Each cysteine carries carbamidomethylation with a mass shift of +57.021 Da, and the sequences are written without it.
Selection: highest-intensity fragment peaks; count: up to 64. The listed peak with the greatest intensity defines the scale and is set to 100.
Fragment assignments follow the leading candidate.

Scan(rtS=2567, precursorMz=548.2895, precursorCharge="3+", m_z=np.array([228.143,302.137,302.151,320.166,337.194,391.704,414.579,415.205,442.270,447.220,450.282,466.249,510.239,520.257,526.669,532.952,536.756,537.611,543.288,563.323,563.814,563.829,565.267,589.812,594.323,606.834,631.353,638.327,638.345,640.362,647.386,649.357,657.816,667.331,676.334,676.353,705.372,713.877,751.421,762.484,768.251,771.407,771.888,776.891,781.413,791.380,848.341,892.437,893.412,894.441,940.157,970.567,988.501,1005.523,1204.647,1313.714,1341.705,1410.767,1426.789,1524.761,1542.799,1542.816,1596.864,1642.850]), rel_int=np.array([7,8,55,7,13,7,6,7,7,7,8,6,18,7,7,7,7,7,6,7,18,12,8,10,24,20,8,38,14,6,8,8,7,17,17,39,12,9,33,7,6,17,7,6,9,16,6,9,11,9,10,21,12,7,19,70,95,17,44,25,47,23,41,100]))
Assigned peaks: 302.151 = y2 +PW, 510.239 = y4 +AH, 638.345 = y5 +K, 751.421 = y6 +I, 640.362 = y10 2+, 1426.789 = y11 +F, 713.877 = y11 2+, 771.407 = y12 2+ +D, 520.257 = b4, 667.331 = b5 +F, 892.437 = b7 +PQ, 1005.523 = b8 +I, 1204.647 = b10 +KA, 1341.705 = b11 +H, 705.372 = y11-NH3 2+, 1524.761 = y12-NH3, 988.501 = b8-NH3, 594.323 = b10-NH3 2+, 1313.714 = a11, 1642.850 = parent, 450.282 = internal-IKAH
Hits:
#1 TDFRFPQIKAHPW (secure, 99%)
Modifications: none | Error: +3.1 ppm | Explained intensity: 52% | Residues whose order the peaks leave open: P6-Q7, P12-W13

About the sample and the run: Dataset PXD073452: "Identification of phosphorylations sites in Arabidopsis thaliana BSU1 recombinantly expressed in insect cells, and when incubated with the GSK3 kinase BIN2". The sample was obtained from Arabidopsis thaliana. Cleaved with chymotrypsin.